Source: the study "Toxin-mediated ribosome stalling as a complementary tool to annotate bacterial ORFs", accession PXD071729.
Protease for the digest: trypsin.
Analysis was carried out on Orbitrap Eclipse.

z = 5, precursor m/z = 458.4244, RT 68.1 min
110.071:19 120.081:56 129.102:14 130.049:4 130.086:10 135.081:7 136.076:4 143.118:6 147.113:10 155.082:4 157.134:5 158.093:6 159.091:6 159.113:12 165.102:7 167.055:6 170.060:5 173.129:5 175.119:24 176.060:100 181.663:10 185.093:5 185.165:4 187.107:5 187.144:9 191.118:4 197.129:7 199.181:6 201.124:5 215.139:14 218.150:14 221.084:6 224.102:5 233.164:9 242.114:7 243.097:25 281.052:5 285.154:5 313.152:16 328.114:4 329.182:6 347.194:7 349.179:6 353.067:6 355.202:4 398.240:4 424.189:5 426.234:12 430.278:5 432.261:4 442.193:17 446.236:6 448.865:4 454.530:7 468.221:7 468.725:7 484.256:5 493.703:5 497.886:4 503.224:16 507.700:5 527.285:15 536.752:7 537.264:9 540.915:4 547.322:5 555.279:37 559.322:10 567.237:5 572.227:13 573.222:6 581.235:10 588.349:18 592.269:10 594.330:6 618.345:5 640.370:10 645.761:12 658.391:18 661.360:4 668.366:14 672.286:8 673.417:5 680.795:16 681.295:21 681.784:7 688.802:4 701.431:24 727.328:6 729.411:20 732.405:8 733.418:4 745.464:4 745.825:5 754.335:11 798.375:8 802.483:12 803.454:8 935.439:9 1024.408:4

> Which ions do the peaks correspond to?
110.07: imm H; 120.08: imm F; 129.10: y1-H2O; 130.09: y1-NH3; 147.11: y1; 201.12: y2-NH3; 218.15: y2; 224.10: internal PSG-H2O; 242.11: internal PSG; 313.15: internal PSGA; 329.18: y3-H2O; 347.19: y3; 355.20: b4; 398.24: a5; 426.23: b5; 442.19: internal PSGAE; 468.22: y8^2; 468.73: y8^2 isotope; 484.26: y4; 503.22: y12^3; 527.29: a6; 536.75: y9^2; 537.26: b6-H2O; 540.92: y13^3; 555.28: b6; 573.22: internal FC[+57.0215]QH; 592.27: y10-NH3^2; 640.37: a7; 668.37: b7; 672.29: y11-NH3^2; 680.80: y11^2; 681.30: y11^2 isotope; 727.33: y6; 745.83: y12-NH3^2; 754.34: y12^2; 798.38: y7; 935.44: y8

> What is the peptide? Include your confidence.
LPSGAELLFC[+57.0215]QHHANEHEAK
Confidence: confident, 99%
Lower-ranked matches: -

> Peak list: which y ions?
y1, y2, y3, y4, y6, y7, y8, y9, y11, y12 and y13.

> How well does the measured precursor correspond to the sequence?
The theoretical m/z is 458.4234, which gives an error of +2.3 ppm.

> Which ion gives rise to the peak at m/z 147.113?
The peak at m/z 147.113 is y1: the last residue (K), charge 1+.

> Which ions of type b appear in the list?
b4, b5, b6 and b7.